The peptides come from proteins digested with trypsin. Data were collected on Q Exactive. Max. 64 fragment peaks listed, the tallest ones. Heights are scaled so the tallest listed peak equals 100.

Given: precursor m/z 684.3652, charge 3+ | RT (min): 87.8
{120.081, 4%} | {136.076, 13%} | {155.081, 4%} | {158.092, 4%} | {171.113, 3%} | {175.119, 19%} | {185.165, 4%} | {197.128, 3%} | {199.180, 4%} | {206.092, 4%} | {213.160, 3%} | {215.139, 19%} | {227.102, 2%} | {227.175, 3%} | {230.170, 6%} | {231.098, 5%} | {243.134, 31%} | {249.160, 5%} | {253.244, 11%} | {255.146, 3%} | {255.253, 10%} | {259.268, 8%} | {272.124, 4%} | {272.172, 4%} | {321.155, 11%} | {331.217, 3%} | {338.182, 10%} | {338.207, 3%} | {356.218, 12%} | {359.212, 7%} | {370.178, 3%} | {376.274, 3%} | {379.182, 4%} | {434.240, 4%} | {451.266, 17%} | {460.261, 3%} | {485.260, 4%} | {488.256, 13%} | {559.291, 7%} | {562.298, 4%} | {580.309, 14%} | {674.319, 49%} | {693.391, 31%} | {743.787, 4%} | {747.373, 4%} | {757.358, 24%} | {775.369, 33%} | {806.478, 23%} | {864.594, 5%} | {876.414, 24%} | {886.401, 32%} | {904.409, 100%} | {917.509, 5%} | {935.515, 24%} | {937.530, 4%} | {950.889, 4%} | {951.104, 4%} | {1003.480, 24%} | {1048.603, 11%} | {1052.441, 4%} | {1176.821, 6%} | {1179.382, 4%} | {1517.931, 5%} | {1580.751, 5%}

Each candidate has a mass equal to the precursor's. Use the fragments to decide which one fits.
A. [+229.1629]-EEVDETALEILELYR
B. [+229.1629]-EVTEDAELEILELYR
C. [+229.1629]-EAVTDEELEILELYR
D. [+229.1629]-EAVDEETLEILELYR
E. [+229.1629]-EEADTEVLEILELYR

E, i.e. [+229.1629]-EEADTEVLEILELYR.

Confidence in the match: near certain, 99%
Annotated peaks: Y immonium 136.076, y1-NH3 158.092, y1 175.119, internal-VL-CO 185.165, internal-IL-CO 199.180, internal-VL 213.160, internal-LE-CO 215.139, internal-IL 227.175, intact tag 230.170, internal-TE 231.098, internal-LE 243.134, y2-NH3 321.155, a1 331.217, y2 338.182, internal-LEI-H2O 338.207, internal-LEI 356.218, b1 359.212, y3-NH3 434.240, y3 451.266, a2 460.261, internal-EILE 485.260, b2 488.256, b3 559.291, y4-H2O 562.298, y4 580.309, b4 674.319, y5 693.391, a5 747.373, b5-H2O 757.358, b5 775.369, y6 806.478, a6 876.414, b6-H2O 886.401, b6 904.409, y7-H2O 917.509, y7 935.515, b7 1003.480, y8 1048.603